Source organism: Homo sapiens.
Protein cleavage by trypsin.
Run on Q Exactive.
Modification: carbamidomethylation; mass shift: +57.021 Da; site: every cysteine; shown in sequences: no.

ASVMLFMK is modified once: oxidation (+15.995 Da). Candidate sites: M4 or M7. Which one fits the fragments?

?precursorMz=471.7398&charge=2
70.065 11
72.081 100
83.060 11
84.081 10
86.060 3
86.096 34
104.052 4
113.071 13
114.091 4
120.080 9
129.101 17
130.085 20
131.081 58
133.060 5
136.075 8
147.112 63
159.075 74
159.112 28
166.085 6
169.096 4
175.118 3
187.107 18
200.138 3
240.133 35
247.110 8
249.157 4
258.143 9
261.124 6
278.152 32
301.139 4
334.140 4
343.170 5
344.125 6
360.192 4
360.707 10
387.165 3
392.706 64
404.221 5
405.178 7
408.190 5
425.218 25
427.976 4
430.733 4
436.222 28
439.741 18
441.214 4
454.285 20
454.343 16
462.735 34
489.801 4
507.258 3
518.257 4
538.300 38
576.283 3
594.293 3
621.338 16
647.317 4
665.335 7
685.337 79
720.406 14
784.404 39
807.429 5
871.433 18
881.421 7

Modification site M4, peptide ASVM(ox)LFMK. Localization to M4 is in line with y2 at 278.152, y3 at 425.218 and y4 at 538.300; localization to M7 is not.

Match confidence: 0.99
Interpreted peaks: imm. V at 72.081 | y5 at 685.337 | b2 at 159.075 | y6^2 at 392.706 | y1 at 147.112 | a2 at 131.081 | y6 at 784.404 | y4 at 538.300 | b3-H2O at 240.133 | prec-H2O^2 at 462.735 | imm. L/I at 86.096 | y2 at 278.152 | y7^2 at 436.222 | int. SV-CO at 159.112 | y3 at 425.218 | y1-NH3 at 130.085 | int. SV at 187.107 | prec-CH4SO^2 at 439.741 | y7 at 871.433 | y1-H2O at 129.101 | y5-CH4SO at 621.338 | y6-CH4SO at 720.406 | y6-CH4SO^2 at 360.707 | imm. K-NH3 at 84.081 | imm. F at 120.080 | b3 at 258.143 | int. VM(ox) at 247.110 | b4 at 405.178 | y2-NH3 at 261.124 | y7-CH4SO^2 at 404.221 | y3-NH3 at 408.190 | y5^2 at 343.170 | imm. M at 104.052 | b5 at 518.257 | int. VM(ox)L at 360.192 | int. SVM(ox) at 334.140 | int. SV-H2O at 169.096 | b6-H2O at 647.317 | int. VM(ox)LF at 507.258 | b4-H2O at 387.165